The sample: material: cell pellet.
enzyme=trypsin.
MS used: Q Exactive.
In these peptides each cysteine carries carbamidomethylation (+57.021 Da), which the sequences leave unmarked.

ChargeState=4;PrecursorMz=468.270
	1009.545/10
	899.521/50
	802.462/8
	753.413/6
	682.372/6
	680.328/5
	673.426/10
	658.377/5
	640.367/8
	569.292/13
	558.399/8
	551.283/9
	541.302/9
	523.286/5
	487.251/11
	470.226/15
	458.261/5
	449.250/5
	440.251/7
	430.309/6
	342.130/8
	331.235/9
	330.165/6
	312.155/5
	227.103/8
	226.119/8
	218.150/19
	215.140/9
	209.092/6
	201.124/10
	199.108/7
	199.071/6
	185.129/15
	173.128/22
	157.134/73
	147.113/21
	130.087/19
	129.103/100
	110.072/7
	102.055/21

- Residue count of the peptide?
  It has 17 residues.

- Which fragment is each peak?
  129.103 is y1-H2O+ | 157.134 is a2+ | 899.521 is y8+ | 147.113 is y1+ | 102.055 is E immonium | 130.087 is y1-NH3+ | 218.150 is y2+ | 470.226 is internal PEDK | 185.129 is b2+ | 569.292 is internal PEDKV | 673.426 is y6+ | 201.124 is y2-NH3+ | 331.235 is y3+ | 227.103 is internal EP | 802.462 is y7+ | 558.399 is y5+ | 342.130 is internal PED | 199.108 is internal EP-CO | 209.092 is internal EP-H2O | 330.165 is internal LES | 458.261 is internal ESLK | 312.155 is internal LES-H2O

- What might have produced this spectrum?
  ALESLKTVEPEDKVIAK (confident)

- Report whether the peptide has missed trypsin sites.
  Uncut after K6 and K13; total 2.

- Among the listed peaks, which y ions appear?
  y1, y2, y3, y5, y6, y7 and y8.

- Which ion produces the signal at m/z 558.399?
  m/z 558.399 is labelled y5+, which refers to the last 5 residues (KVIAK), charge 1+.

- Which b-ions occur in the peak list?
  b2.